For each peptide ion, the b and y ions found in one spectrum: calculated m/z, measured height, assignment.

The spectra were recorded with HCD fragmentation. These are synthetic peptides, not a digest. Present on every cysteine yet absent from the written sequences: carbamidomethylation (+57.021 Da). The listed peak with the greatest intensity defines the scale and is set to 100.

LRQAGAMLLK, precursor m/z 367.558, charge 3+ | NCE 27
147.1128 100 "y1"
199.6292 2 "b3++"
235.1477 1 "b4++"
252.6644 2 "y4++"
260.1969 13 "y2"
263.6584 1 "b5++"
270.1924 6 "b2"
299.1770 8 "b6++"
373.2809 13 "y3"
398.2510 14 "b3"
469.2881 7 "b4"
494.2920 7 "y9++"
504.3214 14 "y4"
526.3096 13 "b5"
575.3585 7 "y5"
597.3467 11 "b6"
632.3800 7 "y6"
728.3872 3 "b7"
841.4713 1 "b8"

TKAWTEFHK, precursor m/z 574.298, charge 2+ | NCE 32
147.1128 37 "y1"
230.1499 43 "b2"
284.1717 30 "y2"
301.1870 23 "b3"
424.2085 2 "y6++"
431.2401 16 "y3"
459.7271 2 "y7++"
487.2664 5 "b4"
501.2456 4 "b8++"
523.7745 18 "y8++"
560.2827 10 "y4"
661.3304 33 "y5"
717.3566 20 "b6"
847.4097 39 "y6"
864.4250 4 "b7"
918.4468 100 "y7"
1001.4839 5 "b8"

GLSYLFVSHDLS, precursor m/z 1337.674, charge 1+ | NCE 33
171.1128 11 "b2"
258.1448 45 "b3"
421.2082 37 "b4"
471.2198 100 "y4"
534.2922 32 "b5"
558.2518 77 "y5"
657.3203 30 "y6"
681.3607 24 "b6"
780.4291 13 "b7"
804.3887 25 "y7"
867.4611 8 "b8"
917.4727 11 "y8"
1119.5470 60 "b10"
1232.6310 13 "b11"

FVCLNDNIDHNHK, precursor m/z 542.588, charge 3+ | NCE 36
147.1128 33 "y1"
247.1441 47 "b2"
268.1404 10 "y4++"
284.1717 54 "y2"
382.1959 4 "y6++"
398.2146 51 "y3"
407.1747 40 "b3"
439.2174 13 "y7++"
496.7309 17 "y8++"
535.2736 100 "y4"
553.7523 31 "y9++"
610.2944 27 "y10++"
650.3005 94 "y5"
690.3097 52 "y11++"
749.3287 9 "b6"
763.3846 37 "y6"
877.4275 46 "y7"
992.4544 41 "y8"
1091.4827 10 "b9"
1106.4973 79 "y9"
1219.5814 15 "y10"

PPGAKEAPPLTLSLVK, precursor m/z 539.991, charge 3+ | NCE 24
147.1128 8 "y1"
195.1128 1 "b2"
246.1812 2 "y2"
323.1714 1 "b4"
326.1767 14 "b7++"
330.7182 1 "y6++"
374.7030 59 "b8++"
423.2294 18 "b9++"
435.7866 6 "y8++"
446.2973 4 "y4"
451.2664 3 "b5"
479.7715 30 "b10++"
484.3130 100 "y9++"
530.2953 9 "b11++"
559.3813 9 "y5"
580.3090 2 "b6"
586.8373 4 "b12++"
630.3533 8 "b13++"
651.3461 42 "b7"
660.4291 30 "y6"
686.8954 5 "b14++"
712.4296 4 "y14++"
736.4296 3 "b15++"
748.3988 2 "b8"
760.9560 45 "y15++"
773.5131 15 "y7"
870.5659 54 "y8"
967.6187 14 "y9"

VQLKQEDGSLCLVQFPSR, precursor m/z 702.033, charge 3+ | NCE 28
175.1190 6 "y1"
228.1343 28 "b2"
262.1510 2 "y2"
317.6690 1 "y5++"
341.2183 11 "b3"
359.2037 41 "y3"
367.2032 4 "y6++"
449.7351 1 "b8++"
493.2511 12 "b9++"
503.7606 9 "y8++"
506.2722 64 "y4"
549.7931 6 "b10++"
560.3026 1 "y9++"
597.3719 1 "b5"
629.8085 14 "b11++"
634.3307 100 "y5"
686.3505 6 "b12++"
726.4145 2 "b6"
733.3992 88 "y6"
735.8847 2 "b13++"
841.4414 6 "b7"
846.4832 48 "y7"
873.4482 4 "b15++"
882.4409 2 "y15++"
898.4629 4 "b8"
938.9829 7 "y16++"
985.4949 19 "b9"
1006.5139 48 "y8"
1098.5790 17 "b10"
1119.5979 5 "y9"
1258.6096 7 "b11"
1371.6937 2 "b12"

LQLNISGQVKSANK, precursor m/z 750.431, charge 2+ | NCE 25
147.1128 14 "y1"
242.1499 93 "b2"
261.1557 14 "y2"
332.1928 8 "y3"
355.2340 23 "b3"
419.2249 28 "y4"
469.2769 25 "b4"
547.3198 15 "y5"
573.3173 12 "y11++"
582.3610 21 "b5"
629.8593 73 "y12++"
646.3882 8 "y6"
677.3779 8 "b13++"
693.8886 20 "y13++"
831.4683 27 "y8"
918.5003 100 "y9"
953.5414 9 "b9"
1031.5844 23 "y10"
1145.6273 54 "y11"
1239.7056 6 "b12"
1258.7114 67 "y12"
1353.7485 6 "b13"

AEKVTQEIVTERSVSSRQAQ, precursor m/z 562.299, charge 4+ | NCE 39
147.0764 15 "y1"
201.0870 12 "b2"
218.1135 5 "y2"
265.1526 1 "b5++"
329.1819 7 "b3"
346.1721 1 "y3"
393.7032 2 "b7++"
428.2504 13 "b4"
502.2732 4 "y4"
509.7730 11 "y9++"
529.2980 6 "b5"
573.2991 2 "y15+++"
574.2944 8 "y10++"
589.3052 3 "y5"
624.8182 69 "y11++"
657.3566 9 "b6"
674.3524 100 "y12++"
676.3373 13 "y6"
730.8944 30 "y13++"
775.4057 3 "y7"
786.3992 20 "b7"
795.4157 14 "y14++"
859.4450 3 "y15++"
862.4377 10 "y8"
899.4833 2 "b8"
909.9689 4 "y16++"
959.5031 3 "y17++"